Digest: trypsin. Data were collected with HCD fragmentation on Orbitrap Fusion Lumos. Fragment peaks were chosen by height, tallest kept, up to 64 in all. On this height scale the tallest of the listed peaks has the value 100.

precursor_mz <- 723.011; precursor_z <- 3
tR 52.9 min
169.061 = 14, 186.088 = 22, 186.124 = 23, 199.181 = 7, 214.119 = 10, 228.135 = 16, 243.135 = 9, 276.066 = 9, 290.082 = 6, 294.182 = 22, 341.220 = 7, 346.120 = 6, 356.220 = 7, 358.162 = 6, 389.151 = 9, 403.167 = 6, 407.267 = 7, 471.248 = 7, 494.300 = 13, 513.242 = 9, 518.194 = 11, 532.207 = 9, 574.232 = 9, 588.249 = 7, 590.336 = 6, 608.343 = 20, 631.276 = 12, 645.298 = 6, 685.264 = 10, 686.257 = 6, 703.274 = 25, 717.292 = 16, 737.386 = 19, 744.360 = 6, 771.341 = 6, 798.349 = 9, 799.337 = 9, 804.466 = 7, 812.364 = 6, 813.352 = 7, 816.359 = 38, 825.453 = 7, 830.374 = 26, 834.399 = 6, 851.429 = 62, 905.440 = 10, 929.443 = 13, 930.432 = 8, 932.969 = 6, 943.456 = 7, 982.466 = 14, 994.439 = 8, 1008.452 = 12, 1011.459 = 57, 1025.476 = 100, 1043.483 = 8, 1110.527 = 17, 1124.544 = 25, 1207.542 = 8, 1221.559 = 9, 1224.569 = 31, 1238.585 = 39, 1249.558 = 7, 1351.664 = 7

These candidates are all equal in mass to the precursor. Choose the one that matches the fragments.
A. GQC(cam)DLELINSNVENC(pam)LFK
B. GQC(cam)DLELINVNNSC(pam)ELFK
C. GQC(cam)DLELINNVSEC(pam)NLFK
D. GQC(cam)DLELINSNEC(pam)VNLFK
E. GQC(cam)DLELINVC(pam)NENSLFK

E
Ion matches (b and y): 12 for A, 14 for B, 12 for C, 12 for D and 18 for E.

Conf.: very likely
Peak annotations:
1025.476: y8
851.429: y7
1238.585: y10
816.359: b7
703.274: b6
1124.544: y9
186.124: internal-NV-CO
186.088: b2
294.182: y2
608.343: y5
737.386: y6
228.135: internal-IN
169.061: b2-NH3
982.466: y16-H2O 2+
494.300: y4
929.443: b8
1008.452: y8-NH3
518.194: internal-C(cam)DLE
685.264: b6-H2O
214.119: internal-NV
1221.559: y10-NH3
799.337: b7-NH3
276.066: internal-C(cam)D
513.242: y8 2+
389.151: internal-C(cam)DL
243.135: internal-LE
574.232: b5
798.349: b7-H2O
1043.483: b9
341.220: internal-LIN
407.267: y3
471.248: internal-DLEL
356.220: internal-LEL
1351.664: y11
358.162: internal-DLE
834.399: y7-NH3
346.120: b3
590.336: y5-H2O